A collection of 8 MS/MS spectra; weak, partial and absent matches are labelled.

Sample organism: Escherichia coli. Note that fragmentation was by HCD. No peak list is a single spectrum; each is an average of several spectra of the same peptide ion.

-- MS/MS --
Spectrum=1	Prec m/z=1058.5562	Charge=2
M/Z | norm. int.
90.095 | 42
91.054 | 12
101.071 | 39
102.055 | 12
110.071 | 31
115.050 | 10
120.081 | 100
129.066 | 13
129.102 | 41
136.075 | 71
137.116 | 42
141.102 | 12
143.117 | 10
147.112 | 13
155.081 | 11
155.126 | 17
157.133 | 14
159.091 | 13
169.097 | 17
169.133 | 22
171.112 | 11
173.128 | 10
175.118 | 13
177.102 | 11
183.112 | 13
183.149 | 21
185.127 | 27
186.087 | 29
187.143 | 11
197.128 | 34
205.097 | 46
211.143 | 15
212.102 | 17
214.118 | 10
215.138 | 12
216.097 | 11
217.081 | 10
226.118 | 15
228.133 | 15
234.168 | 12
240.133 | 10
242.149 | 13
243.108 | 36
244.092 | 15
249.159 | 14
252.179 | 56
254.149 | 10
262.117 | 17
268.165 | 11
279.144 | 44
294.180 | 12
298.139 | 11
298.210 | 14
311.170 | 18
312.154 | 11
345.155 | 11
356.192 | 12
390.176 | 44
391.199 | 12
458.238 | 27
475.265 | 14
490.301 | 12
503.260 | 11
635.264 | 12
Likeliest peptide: FGGQILDTVDIENYISVPK(+8)
Posterior probability: 0.90
Chemical formula: C90[13C]6H150N20[15N]2O31 | Explained intensity: 41% | Backbone bonds with an ion: 6 of 18
Peak labels:
101.071  imm Q
102.055  imm E
120.081  imm F
136.075  imm Y
137.116  y1-H2O
155.126  y1
177.102  a2
205.097  b2
234.168  y2-H2O
243.108  int GGQ
252.179  y2
262.117  b3
356.192  int GGQI
390.176  b4
391.199  int NYI
475.265  a5
503.260  b5

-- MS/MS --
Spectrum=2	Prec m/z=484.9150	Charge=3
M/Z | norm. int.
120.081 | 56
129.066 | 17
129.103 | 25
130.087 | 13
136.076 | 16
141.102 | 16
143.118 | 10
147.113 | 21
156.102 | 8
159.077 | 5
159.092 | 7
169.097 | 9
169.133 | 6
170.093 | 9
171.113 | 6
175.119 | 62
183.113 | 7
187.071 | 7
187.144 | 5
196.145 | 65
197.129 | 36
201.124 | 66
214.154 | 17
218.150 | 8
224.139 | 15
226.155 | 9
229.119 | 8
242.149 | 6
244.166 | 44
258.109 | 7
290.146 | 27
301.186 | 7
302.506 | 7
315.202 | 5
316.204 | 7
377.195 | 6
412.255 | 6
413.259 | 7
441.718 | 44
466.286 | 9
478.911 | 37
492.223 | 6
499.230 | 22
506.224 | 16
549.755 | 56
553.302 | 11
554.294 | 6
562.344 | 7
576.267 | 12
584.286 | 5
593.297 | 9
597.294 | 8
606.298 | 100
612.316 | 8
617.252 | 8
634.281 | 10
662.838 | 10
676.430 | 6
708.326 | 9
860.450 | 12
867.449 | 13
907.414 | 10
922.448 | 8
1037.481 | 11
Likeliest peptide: QILTDIIQSEDR and a sodium ion in place of a proton (+21.982 Da), position not fixed by the fragments
Posterior probability: 0.99
Peak labels:
175.119  y1
214.154  a2
224.139  b2-H2O
242.149  b2
290.146  y2
478.911  prec-H2O^3
499.230  y8^2
506.224  y4
549.755  y9^2
576.267  b5-NH3
593.297  b5
597.294  y10-H2O^2
606.298  y10^2
617.252  y5-NH3
634.281  y5
662.838  y11^2
860.450  y7

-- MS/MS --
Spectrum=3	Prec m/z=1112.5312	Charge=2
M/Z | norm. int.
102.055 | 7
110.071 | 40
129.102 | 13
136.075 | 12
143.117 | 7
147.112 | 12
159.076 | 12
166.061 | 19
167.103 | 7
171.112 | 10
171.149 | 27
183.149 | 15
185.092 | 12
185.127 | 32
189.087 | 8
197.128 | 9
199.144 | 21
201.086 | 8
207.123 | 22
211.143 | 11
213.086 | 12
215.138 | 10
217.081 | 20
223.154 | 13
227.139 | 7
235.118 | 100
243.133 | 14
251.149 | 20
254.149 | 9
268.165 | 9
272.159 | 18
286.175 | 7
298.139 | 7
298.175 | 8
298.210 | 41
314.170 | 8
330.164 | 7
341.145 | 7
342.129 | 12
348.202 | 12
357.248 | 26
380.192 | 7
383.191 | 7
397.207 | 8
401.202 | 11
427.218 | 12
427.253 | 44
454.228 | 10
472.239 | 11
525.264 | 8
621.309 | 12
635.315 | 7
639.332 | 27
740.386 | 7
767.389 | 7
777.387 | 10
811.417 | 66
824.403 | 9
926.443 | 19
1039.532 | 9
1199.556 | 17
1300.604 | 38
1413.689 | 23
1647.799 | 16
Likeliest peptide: TGLEAAPHLTC(cam)IDATPAE(co2)LR(co2)
Posterior probability: 0.90
Chemical formula: C93H150N26O35S | Explained intensity: 13% | Backbone bonds with an ion: 5 of 19
Peak labels:
102.055  imm E
110.071  imm H
159.076  b2
254.149  b3-H2O
272.159  b3
383.191  b4-H2O
401.202  b4
454.228  b5-H2O
472.239  b5
525.264  b6-H2O
777.387  b8

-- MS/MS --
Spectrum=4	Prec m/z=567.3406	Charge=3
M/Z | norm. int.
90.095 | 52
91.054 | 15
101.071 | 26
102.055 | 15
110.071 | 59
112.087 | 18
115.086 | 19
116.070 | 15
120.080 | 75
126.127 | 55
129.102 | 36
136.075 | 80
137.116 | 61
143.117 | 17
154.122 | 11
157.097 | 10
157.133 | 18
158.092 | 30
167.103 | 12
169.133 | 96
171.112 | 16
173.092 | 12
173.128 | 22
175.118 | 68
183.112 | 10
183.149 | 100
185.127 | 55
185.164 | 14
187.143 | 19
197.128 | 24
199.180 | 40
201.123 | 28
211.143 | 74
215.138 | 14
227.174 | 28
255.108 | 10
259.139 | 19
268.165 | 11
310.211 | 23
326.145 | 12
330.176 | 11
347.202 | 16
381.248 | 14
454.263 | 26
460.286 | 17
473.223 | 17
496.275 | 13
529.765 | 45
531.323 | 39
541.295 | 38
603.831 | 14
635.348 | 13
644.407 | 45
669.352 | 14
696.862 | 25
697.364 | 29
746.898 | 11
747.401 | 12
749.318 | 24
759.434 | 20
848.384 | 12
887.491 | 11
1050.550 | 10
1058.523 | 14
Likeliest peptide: LLLVK(+8)DIDIQSPTAR(+10)
Posterior probability: 0.90
Chemical formula: C63[13C]12H132N14[15N]6O23 | Explained intensity: 13% | Backbone bonds with an ion: 5 of 14
Peak labels:
101.071  imm Q
185.127  y1
199.180  a2
227.174  b2
454.263  y4
541.295  y5
669.352  y6

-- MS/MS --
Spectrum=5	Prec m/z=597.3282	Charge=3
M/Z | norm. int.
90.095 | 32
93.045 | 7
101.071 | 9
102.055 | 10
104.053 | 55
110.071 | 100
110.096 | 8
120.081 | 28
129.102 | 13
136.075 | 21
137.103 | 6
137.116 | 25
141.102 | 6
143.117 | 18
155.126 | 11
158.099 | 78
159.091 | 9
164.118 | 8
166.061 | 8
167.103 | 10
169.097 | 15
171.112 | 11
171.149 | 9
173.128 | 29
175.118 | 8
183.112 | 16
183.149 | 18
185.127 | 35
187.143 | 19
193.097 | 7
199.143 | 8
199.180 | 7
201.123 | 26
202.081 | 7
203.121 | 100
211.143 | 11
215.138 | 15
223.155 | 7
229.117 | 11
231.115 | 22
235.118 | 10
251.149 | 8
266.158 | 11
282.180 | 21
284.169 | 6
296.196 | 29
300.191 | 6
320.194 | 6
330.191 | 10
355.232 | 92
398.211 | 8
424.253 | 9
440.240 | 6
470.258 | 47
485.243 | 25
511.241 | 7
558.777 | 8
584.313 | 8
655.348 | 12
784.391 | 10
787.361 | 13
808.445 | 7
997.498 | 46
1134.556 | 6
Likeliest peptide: MNK(+8)EILAVVEAVSNEK(+8)
Posterior probability: 0.90
Chemical formula: C64[13C]12H132N16[15N]4O26S | Explained intensity: 19% | Backbone bonds with an ion: 10 of 15
Peak labels:
102.055  imm E
104.053  imm M
137.116  y1-H2O
155.126  y1
266.158  y2-H2O
284.169  y2
398.211  y3
470.258  y13^3
485.243  y4
511.241  b4
584.313  y5
655.348  y6
784.391  y7
808.445  b7

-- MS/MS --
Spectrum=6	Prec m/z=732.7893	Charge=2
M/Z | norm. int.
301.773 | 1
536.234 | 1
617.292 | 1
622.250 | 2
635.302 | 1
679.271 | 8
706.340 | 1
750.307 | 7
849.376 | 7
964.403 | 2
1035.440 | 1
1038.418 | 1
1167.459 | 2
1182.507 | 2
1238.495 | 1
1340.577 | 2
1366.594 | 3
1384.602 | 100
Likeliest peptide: T(ph)TFADVAGC(cam)DEAK
Posterior probability: 0.55
Not ruled out: TT(ph)FADVAGC(cam)DEAK (prob. 0.45)
The site of the modification is ambiguous.
Peak labels (first sequence):
617.292  b6-H3PO4
622.250  y5
679.271  y6
750.307  y7
849.376  y8
964.403  y9
1035.440  y10
1182.507  y11

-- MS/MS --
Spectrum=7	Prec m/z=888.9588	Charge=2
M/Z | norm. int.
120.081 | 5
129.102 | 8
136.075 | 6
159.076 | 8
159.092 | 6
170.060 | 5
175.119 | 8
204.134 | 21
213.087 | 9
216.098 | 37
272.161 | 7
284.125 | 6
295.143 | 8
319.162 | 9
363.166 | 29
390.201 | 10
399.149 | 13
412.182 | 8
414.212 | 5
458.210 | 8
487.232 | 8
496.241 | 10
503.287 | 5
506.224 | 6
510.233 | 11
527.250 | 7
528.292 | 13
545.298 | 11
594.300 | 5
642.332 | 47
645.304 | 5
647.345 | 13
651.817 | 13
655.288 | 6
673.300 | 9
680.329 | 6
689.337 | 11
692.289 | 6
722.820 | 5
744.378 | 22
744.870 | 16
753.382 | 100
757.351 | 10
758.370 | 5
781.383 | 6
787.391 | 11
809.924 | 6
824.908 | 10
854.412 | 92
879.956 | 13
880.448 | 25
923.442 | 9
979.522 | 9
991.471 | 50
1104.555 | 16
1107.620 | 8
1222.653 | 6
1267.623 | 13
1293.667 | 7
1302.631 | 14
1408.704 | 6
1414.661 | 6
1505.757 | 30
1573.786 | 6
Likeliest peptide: TGIPDADKVNIQIADGK with a sodium ion in place of a proton (+21.982 Da) (unlocalised)
Posterior probability: 0.99
Peak labels:
129.102  y1-H2O
159.076  b2
204.134  y2
272.161  b3
284.125  int PDA
399.149  int PDAD
412.182  y4
527.250  int PDADK
545.298  y10-H2O^2
647.345  y12^2
744.378  y14-H2O^2
744.870  y14-NH3^2
753.382  y14^2
781.383  b8-NH3
787.391  b15^2
809.924  y15^2
879.956  prec-H2O^2
880.448  y8
979.522  y9
1107.620  y10
1222.653  y11
1293.667  y12
1408.704  y13
1505.757  y14
1573.786  b15

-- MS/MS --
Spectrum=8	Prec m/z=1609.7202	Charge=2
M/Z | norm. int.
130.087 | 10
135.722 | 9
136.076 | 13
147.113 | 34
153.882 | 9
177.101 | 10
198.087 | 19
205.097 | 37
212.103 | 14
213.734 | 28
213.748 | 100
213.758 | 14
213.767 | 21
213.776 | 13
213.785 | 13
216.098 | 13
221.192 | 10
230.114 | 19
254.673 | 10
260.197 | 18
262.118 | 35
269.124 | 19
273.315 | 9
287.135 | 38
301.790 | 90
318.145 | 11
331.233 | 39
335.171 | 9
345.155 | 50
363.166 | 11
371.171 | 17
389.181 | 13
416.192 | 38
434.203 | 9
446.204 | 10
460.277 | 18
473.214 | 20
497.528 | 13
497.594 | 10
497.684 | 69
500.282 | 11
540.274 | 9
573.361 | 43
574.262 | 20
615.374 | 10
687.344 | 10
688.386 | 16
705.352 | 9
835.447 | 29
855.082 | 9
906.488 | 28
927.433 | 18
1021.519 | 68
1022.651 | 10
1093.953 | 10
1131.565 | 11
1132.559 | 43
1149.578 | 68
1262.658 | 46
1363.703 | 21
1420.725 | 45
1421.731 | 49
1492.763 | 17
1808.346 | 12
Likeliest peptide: FST(ph)S(ph)QLGQAAPSFGGTTGTLQDAFDLEALK
Posterior probability: 0.15
Not ruled out: FS(ph)TS(ph)QLGQAAPSFGGTTGTLQDAFDLEALK (prob. 0.10); FSTS(ph)QLGQAAPSFGGT(ph)TGTLQDAFDLEALK (prob. 0.10); FSTSQLGQAAPS(ph)FGGT(ph)TGTLQDAFDLEALK (prob. 0.10)
The site of the modification is ambiguous.
Peak labels (first sequence):
130.087  y1-NH3
147.113  y1
198.087  int GGT-H2O
216.098  int GGT
260.197  y2
262.118  int FGG
318.145  b3-H3PO4
331.233  y3
363.166  int FGGT
389.181  int PSFG
446.204  int PSFGG
460.277  y4
573.361  y5
688.386  y6
835.447  y7
906.488  y8
1021.519  y9
1131.565  y10-H2O
1132.559  y10-NH3
1149.578  y10
1262.658  y11
1363.703  y12
1420.725  y13
1421.731  y13+i